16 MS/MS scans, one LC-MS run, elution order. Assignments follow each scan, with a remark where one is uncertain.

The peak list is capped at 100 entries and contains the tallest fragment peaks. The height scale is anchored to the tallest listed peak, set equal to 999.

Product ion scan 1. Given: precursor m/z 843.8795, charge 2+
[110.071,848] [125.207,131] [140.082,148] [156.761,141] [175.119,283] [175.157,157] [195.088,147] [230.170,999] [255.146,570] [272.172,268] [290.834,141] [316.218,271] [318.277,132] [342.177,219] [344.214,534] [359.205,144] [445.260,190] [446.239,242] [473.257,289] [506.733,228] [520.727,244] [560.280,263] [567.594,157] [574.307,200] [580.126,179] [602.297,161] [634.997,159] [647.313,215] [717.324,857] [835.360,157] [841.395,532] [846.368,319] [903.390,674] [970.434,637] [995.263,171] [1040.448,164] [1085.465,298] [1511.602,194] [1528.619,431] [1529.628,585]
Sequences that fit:
  (+229.16)-NEEDEGHSNSSPR (confident)
Modifications: a TMT 6/10/11-plex tag on the N-terminus | Bonds covered: 12 of 12 | Taxon: Homo sapiens
Fragment annotation: 175.119 (y1) | 272.172 (y2) | 359.205 (y3) | 446.239 (y4) | 560.280 (y5) | 647.313 (y6) | 841.395 (y8) | 970.434 (y9) | 1085.465 (y10) | 344.214 (b1) | 473.257 (b2) | 602.297 (b3) | 717.324 (b4) | 846.368 (b5) | 903.390 (b6) | 1040.448 (b7) | 520.727 (b7(2+)) | 255.146 (y2-NH3) | 342.177 (y3-NH3) | 316.218 (a1) | 445.260 (a2) | 574.307 (a3) | 835.360 (p-NH3(2+)) | 195.088 (internal GH) | 110.071 (imm H) | 230.170 (whole tag)

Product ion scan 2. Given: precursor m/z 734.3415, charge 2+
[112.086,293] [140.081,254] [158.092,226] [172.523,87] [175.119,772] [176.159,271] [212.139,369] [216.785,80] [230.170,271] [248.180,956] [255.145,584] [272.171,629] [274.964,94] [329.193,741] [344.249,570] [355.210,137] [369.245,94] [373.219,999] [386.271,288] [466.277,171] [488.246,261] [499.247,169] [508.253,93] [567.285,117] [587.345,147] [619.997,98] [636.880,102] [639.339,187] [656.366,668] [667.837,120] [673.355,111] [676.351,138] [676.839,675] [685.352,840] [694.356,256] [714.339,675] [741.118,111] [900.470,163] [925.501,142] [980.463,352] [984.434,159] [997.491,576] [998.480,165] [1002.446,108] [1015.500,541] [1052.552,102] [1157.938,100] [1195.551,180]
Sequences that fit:
  (+229.16)-RGSGS(+79.97)PEDTPR (fairly confident)
Modifications: a TMT 6/10/11-plex tag on the N-terminus and phosphorylation on S5 | Bonds covered: 7 of 10 | Taxon: Homo sapiens
Fragment annotation: 175.119 (y1) | 272.171 (y2) | 373.219 (y3) | 488.246 (y4) | 714.339 (y6) | 386.271 (b1) | 587.345 (b4) | 158.092 (y1-NH3) | 255.145 (y2-NH3) | 355.210 (y3-H2O) | 984.434 (y10-H3PO4) | 656.366 (b5-H3PO4) | 997.491 (b8-H3PO4) | 499.247 (b8-H3PO4(2+)) | 685.352 (p-H3PO4(2+)) | 112.086 (imm R-NH3) | 230.170 (whole tag)

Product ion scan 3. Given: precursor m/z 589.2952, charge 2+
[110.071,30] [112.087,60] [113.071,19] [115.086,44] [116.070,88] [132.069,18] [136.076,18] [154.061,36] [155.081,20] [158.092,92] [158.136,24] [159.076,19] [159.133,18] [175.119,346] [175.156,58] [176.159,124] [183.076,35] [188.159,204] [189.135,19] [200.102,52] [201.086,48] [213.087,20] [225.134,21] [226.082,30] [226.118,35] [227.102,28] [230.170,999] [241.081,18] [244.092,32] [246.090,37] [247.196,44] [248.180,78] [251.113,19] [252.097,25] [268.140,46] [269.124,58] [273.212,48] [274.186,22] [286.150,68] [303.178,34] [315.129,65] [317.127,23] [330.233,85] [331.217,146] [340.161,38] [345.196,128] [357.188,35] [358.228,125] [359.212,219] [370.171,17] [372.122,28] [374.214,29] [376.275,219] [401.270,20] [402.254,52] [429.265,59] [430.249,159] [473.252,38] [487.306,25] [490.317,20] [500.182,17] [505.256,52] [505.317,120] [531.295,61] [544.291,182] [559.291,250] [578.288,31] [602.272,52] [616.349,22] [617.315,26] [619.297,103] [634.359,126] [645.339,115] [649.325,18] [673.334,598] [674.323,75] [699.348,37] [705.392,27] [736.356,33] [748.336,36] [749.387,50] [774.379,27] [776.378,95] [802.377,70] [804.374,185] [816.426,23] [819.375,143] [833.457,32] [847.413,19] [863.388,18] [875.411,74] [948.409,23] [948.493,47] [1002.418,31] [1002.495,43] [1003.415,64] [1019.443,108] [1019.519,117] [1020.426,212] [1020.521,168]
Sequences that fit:
  (+229.16)-EAENMAQR (confident)
Modifications: a TMT 6/10/11-plex tag on the N-terminus | Bonds covered: 7 of 7 | Taxon: Homo sapiens
Fragment annotation: 175.119 (y1) | 303.178 (y2) | 374.214 (y3) | 505.256 (y4) | 619.297 (y5) | 748.336 (y6) | 819.375 (y7) | 359.212 (b1) | 430.249 (b2) | 559.291 (b3) | 673.334 (b4) | 804.374 (b5) | 875.411 (b6) | 158.092 (y1-NH3) | 286.150 (y2-NH3) | 357.188 (y3-NH3) | 602.272 (y5-NH3) | 331.217 (a1) | 402.254 (a2) | 531.295 (a3) | 645.339 (a4) | 776.378 (a5) | 847.413 (a6) | 315.129 (internal AEN) | 317.127 (internal NMA) | 112.087 (imm R-NH3) | 230.170 (whole tag)

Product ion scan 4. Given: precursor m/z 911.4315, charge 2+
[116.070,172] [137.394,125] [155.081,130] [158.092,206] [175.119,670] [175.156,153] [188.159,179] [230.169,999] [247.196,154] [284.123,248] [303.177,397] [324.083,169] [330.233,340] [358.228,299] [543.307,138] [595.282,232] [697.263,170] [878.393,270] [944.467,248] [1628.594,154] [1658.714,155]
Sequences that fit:
  (+229.16)-QGQGQSEPGEYEQR (fairly confident)
Modifications: a TMT 6/10/11-plex tag on the N-terminus | Bonds covered: 6 of 13 | Taxon: Homo sapiens
Fragment annotation: 175.119 (y1) | 303.177 (y2) | 595.282 (y4) | 878.393 (y7) | 358.228 (b1) | 543.307 (b3) | 944.467 (b7) | 158.092 (y1-NH3) | 330.233 (a1) | 155.081 (internal PG) | 284.123 (internal EPG) | 230.169 (whole tag)

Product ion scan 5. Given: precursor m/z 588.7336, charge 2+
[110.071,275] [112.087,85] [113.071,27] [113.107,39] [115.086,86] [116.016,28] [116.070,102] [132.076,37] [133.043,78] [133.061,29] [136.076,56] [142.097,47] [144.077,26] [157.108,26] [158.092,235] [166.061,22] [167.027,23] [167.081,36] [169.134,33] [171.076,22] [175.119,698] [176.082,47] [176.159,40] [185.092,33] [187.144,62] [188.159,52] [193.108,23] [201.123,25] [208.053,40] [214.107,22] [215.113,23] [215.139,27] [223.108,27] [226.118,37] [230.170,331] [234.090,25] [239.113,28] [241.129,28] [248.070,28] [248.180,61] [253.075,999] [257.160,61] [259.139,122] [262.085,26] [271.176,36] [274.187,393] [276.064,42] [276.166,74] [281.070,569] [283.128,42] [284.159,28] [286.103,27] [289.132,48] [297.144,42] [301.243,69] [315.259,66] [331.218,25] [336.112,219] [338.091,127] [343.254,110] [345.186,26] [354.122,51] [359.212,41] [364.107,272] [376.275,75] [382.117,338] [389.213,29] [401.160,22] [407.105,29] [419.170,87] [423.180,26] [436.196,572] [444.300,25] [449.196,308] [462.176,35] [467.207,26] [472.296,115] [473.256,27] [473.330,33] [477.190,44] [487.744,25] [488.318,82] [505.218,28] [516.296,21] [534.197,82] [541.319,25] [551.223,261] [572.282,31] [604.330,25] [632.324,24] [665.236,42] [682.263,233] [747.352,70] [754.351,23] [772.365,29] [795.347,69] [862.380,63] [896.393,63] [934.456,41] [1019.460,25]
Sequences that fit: not identified

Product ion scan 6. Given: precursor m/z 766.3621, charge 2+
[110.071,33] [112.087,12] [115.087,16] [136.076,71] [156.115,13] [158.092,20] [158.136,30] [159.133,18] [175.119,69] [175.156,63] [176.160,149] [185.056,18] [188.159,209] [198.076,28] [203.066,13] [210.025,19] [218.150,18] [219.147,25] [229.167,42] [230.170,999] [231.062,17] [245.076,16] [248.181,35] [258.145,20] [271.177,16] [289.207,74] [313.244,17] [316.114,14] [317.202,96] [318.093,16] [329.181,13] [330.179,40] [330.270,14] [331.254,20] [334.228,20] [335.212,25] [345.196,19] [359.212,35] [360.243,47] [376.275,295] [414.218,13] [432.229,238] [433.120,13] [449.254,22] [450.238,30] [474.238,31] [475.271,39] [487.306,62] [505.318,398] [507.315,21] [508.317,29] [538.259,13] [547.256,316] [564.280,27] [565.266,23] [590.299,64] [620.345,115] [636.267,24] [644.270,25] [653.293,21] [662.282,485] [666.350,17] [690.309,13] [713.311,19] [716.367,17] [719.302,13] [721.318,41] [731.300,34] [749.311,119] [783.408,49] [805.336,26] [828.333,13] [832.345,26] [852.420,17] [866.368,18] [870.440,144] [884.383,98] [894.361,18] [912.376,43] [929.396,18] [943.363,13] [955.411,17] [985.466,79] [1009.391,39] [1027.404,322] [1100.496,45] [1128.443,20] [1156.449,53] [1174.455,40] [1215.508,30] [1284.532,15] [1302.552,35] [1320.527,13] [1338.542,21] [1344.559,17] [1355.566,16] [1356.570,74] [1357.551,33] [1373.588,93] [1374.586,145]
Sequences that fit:
  (+229.16)-EFY(+79.97)YDEK(+229.16) (leaning)
Fragment annotation: 376.275 (y1) | 505.318 (y2) | 620.345 (y3) | 783.408 (y4) | 359.212 (b1) | 749.311 (b3) | 912.376 (b4) | 1027.404 (b5) | 1156.449 (b6) | 487.306 (y2-H2O) | 731.300 (b3-H2O) | 894.361 (b4-H2O) | 1009.391 (b5-H2O) | 721.318 (a3) | 884.383 (a4) | 1128.443 (a6) | 136.076 (imm Y) | 230.170 (whole tag)

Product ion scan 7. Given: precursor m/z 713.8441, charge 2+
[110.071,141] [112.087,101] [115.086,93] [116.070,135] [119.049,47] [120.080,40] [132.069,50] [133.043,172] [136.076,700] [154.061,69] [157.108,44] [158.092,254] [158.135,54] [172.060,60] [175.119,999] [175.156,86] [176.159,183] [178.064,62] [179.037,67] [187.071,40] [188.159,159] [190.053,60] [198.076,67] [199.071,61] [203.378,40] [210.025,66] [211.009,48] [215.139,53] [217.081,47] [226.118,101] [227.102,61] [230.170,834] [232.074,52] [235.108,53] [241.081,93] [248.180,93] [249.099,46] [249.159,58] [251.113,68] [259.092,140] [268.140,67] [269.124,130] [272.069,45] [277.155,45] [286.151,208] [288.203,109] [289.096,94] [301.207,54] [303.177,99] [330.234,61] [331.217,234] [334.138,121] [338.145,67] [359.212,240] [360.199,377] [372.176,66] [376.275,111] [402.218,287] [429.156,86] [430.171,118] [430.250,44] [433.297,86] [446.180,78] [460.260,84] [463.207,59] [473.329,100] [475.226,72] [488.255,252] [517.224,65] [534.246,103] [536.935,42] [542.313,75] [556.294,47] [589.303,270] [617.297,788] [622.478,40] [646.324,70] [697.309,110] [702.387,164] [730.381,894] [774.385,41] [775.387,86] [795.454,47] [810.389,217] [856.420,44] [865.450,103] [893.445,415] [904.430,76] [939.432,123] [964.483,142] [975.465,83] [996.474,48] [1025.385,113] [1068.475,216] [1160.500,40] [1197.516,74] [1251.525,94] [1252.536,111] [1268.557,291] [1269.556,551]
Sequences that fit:
  (+229.16)-EEELYAC(+57.02)QR (confident)
Modifications: a TMT 6/10/11-plex tag on the N-terminus and carbamidomethylation on C7 | Bonds covered: 8 of 8 | Taxon: Homo sapiens
Fragment annotation: 175.119 (y1) | 303.177 (y2) | 463.207 (y3) | 534.246 (y4) | 697.309 (y5) | 810.389 (y6) | 939.432 (y7) | 1068.475 (y8) | 359.212 (b1) | 488.255 (b2) | 617.297 (b3) | 730.381 (b4) | 893.445 (b5) | 964.483 (b6) | 157.108 (y1-H2O) | 158.092 (y1-NH3) | 286.151 (y2-NH3) | 446.180 (y3-NH3) | 331.217 (a1) | 460.260 (a2) | 589.303 (a3) | 702.387 (a4) | 865.450 (a5) | 232.074 (internal AC(+57.02)) | 235.108 (internal YA) | 241.081 (internal EE-H2O) | 249.159 (internal LY-CO) | 259.092 (internal EE) | 277.155 (internal LY) | 289.096 (internal C(+57.02)Q) | 372.176 (internal EEL) | 112.087 (imm R-NH3) | 133.043 (imm C(cam)) | 136.076 (imm Y) | 230.170 (whole tag)

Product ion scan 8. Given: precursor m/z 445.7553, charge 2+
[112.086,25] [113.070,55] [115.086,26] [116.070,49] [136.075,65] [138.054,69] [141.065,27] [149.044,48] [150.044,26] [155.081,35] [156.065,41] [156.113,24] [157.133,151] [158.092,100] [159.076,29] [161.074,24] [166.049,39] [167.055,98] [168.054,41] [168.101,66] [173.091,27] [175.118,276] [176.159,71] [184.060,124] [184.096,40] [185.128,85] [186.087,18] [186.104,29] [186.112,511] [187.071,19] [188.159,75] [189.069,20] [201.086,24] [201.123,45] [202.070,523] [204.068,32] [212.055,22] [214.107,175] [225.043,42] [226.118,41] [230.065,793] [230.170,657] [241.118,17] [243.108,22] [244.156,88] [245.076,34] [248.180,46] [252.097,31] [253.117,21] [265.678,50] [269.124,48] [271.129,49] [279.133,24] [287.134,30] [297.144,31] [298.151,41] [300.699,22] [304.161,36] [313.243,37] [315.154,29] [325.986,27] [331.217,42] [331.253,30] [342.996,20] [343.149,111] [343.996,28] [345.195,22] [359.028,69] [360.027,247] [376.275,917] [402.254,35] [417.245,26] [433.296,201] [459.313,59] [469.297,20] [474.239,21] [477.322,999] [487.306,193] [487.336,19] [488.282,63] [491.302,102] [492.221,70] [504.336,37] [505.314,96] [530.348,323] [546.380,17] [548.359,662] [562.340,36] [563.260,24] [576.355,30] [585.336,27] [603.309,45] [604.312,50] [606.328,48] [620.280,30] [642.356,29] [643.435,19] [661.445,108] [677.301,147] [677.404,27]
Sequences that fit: no reliable match

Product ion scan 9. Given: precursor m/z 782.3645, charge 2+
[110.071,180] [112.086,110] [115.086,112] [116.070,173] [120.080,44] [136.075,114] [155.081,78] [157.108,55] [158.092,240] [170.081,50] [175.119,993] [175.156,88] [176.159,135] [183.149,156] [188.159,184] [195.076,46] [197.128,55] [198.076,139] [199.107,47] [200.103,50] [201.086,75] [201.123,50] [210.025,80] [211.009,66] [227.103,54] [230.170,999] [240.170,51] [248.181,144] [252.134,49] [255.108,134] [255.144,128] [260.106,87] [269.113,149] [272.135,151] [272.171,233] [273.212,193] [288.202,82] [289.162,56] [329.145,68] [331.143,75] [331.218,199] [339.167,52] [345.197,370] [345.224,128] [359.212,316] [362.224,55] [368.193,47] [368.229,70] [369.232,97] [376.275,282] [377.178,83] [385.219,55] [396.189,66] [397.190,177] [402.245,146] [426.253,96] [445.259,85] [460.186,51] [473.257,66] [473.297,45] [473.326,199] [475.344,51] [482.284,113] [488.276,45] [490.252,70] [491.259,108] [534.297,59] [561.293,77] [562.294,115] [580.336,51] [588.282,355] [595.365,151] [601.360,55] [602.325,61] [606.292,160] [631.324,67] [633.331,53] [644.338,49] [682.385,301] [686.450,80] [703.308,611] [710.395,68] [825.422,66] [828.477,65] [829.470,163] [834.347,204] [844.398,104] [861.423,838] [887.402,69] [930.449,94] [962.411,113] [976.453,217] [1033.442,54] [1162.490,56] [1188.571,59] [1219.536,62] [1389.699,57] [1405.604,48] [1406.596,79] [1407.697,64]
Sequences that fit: no peptide assigned

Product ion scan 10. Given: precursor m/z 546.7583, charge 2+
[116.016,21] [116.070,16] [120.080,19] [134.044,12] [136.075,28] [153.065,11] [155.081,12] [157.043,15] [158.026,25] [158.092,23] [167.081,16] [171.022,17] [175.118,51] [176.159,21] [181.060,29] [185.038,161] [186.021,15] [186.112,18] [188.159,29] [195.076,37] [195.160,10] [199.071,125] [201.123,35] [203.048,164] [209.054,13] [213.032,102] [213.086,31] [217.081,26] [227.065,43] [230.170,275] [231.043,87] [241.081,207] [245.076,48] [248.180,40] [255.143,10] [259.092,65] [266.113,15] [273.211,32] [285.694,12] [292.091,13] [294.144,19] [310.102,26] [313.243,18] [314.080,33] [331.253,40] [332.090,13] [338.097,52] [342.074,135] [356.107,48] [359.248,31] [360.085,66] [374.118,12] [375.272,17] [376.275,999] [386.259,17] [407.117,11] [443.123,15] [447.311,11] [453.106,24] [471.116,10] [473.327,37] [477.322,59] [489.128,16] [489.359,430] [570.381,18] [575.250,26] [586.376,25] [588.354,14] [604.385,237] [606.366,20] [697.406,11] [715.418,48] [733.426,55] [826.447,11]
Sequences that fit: no confident match

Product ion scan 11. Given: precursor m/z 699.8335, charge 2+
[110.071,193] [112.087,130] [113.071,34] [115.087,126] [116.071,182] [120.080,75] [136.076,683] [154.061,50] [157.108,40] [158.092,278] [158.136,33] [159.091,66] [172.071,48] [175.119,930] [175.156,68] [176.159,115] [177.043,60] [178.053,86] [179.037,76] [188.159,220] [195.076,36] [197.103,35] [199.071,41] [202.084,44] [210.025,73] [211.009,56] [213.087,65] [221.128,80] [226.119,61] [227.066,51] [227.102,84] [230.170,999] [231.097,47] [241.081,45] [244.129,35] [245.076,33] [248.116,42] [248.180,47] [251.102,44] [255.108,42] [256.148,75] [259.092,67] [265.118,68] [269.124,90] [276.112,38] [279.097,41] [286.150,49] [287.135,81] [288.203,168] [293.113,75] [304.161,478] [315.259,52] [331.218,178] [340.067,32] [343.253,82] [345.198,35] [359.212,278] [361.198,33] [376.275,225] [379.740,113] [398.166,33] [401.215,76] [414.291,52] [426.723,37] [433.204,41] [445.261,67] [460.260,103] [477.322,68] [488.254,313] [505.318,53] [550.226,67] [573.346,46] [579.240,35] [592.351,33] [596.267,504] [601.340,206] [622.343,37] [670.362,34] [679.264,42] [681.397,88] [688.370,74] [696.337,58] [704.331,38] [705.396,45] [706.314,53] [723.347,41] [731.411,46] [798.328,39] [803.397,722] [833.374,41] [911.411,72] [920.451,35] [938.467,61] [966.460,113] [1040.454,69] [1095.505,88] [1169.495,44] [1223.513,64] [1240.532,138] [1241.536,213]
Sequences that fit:
  (+229.16)-EELSDYEER (confident)
Modifications: a TMT 6/10/11-plex tag on the N-terminus | Bonds covered: 8 of 8 | Taxon: Homo sapiens
Fragment annotation: 175.119 (y1) | 304.161 (y2) | 433.204 (y3) | 596.267 (y4) | 798.328 (y6) | 911.411 (y7) | 1040.454 (y8) | 359.212 (b1) | 488.254 (b2) | 601.340 (b3) | 688.370 (b4) | 803.397 (b5) | 966.460 (b6) | 1095.505 (b7) | 157.108 (y1-H2O) | 158.092 (y1-NH3) | 286.150 (y2-H2O) | 287.135 (y2-NH3) | 579.240 (y4-NH3) | 670.362 (b4-H2O) | 331.218 (a1) | 460.260 (a2) | 573.346 (a3) | 938.467 (a6) | 231.097 (internal EE-CO) | 241.081 (internal EE-H2O) | 251.102 (internal DY-CO) | 259.092 (internal EE) | 265.118 (internal YE-CO) | 279.097 (internal DY) | 293.113 (internal YE) | 112.087 (imm R-NH3) | 136.076 (imm Y) | 230.170 (whole tag)

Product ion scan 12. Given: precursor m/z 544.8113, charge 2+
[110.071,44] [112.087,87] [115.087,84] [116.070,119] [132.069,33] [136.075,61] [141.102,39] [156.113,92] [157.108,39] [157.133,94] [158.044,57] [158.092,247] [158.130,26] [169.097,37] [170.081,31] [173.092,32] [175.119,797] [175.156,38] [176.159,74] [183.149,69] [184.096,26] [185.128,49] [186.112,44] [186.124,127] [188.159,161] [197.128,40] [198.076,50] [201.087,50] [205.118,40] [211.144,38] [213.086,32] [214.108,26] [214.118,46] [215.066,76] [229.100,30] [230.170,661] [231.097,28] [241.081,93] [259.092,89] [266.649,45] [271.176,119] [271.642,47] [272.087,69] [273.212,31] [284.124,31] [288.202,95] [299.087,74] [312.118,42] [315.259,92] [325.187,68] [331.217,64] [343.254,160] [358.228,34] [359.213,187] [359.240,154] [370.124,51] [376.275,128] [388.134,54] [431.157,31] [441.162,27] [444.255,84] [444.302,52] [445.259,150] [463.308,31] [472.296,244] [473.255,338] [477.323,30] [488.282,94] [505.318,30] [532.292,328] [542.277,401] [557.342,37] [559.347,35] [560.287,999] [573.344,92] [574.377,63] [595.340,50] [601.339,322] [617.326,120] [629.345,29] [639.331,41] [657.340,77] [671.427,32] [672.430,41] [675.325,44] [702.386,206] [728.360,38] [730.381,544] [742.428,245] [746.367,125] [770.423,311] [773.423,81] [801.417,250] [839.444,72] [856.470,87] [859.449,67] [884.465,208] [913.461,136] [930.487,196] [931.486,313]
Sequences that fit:
  (+229.16)-LEEEALR (fairly confident)
Modifications: a TMT 6/10/11-plex tag on the N-terminus | Bonds covered: 6 of 6 | Taxon: Homo sapiens
Fragment annotation: 175.119 (y1) | 288.202 (y2) | 359.240 (y3) | 488.282 (y4) | 617.326 (y5) | 746.367 (y6) | 343.254 (b1) | 472.296 (b2) | 601.339 (b3) | 730.381 (b4) | 801.417 (b5) | 157.108 (y1-H2O) | 158.092 (y1-NH3) | 271.176 (y2-NH3) | 728.360 (y6-H2O) | 315.259 (a1) | 444.302 (a2) | 573.344 (a3) | 702.386 (a4) | 773.423 (a5) | 370.124 (internal EEE-H2O) | 388.134 (internal EEE) | 112.087 (imm R-NH3) | 230.170 (whole tag)

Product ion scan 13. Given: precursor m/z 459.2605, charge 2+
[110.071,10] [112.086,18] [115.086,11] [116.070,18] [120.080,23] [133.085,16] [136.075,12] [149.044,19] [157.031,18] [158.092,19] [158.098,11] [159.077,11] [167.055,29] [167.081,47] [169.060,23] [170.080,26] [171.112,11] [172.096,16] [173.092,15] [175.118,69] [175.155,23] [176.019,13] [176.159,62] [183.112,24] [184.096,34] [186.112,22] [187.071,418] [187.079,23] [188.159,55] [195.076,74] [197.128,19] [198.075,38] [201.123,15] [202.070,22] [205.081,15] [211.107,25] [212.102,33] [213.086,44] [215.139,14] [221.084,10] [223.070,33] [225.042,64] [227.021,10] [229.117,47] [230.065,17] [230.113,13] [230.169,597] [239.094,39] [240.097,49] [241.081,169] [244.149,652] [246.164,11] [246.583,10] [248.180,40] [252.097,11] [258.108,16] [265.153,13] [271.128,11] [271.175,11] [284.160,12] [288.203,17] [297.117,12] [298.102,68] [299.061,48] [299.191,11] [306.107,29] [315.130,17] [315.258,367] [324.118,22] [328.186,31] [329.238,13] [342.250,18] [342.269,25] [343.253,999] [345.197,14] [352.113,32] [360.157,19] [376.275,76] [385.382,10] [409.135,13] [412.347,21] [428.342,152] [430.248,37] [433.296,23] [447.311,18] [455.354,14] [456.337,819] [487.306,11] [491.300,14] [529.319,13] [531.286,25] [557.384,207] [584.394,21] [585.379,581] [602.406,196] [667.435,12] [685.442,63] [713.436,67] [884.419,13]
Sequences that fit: none found

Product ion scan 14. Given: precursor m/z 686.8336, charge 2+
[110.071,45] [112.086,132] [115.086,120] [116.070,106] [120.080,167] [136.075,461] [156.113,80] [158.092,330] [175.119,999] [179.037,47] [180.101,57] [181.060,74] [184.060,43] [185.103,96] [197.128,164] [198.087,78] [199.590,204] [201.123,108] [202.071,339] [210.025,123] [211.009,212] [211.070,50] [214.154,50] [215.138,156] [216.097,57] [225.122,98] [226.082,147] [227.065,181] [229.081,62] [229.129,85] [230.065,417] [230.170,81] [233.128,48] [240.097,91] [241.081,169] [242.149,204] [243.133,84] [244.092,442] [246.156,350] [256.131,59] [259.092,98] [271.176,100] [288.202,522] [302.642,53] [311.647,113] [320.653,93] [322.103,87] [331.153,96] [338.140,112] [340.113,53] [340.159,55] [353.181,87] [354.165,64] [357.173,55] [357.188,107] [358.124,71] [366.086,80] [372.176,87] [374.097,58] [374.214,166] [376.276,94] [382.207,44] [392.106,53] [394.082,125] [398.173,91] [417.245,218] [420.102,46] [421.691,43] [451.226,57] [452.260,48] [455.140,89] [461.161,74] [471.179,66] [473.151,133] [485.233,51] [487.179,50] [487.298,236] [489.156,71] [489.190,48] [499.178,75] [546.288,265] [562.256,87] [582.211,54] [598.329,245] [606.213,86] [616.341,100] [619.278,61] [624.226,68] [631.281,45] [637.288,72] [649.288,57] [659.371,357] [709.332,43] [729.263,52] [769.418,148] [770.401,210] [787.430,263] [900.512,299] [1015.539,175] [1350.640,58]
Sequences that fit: no confident match

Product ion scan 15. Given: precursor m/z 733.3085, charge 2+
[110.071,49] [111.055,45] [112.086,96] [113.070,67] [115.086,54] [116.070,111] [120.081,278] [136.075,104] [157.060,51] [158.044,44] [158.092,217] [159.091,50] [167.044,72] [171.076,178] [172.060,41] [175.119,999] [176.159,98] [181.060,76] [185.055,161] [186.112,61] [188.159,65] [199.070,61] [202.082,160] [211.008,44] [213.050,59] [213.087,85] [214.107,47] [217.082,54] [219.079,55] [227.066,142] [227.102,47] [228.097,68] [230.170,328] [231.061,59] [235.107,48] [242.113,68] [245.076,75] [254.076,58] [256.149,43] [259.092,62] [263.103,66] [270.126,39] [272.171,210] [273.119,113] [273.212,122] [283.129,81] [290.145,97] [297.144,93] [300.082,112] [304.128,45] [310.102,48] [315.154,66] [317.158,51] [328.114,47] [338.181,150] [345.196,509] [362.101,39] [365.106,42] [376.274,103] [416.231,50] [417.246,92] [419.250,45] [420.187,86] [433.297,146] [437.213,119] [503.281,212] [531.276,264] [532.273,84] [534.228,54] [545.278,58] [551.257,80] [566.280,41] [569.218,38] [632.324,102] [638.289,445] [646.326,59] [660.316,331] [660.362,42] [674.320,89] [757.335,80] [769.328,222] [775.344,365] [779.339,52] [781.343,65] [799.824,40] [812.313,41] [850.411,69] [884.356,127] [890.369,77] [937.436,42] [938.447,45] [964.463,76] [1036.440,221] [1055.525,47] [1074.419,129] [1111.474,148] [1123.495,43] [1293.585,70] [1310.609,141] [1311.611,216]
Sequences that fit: none found

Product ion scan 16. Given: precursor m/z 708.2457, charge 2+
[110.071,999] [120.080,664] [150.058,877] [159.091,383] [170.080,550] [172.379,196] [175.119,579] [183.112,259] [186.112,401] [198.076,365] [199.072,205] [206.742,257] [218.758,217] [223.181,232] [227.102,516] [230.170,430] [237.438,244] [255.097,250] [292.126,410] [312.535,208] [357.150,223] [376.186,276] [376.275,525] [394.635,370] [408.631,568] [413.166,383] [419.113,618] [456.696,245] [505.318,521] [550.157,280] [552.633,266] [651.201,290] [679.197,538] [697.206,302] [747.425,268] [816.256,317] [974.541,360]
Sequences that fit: unassigned

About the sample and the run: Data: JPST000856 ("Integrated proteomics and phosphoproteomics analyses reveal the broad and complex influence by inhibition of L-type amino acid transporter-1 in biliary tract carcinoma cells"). Material from Homo sapiens was analysed. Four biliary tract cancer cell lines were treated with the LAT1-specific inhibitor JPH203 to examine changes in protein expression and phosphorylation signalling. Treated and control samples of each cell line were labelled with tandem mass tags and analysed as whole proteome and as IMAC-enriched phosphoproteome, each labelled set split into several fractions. Experimental condition: strain: KKU-213; material: biliary tract cancer cells; extract: whole proteome. Peptides were produced with trypsin as the protease. The instrument was Q Exactive.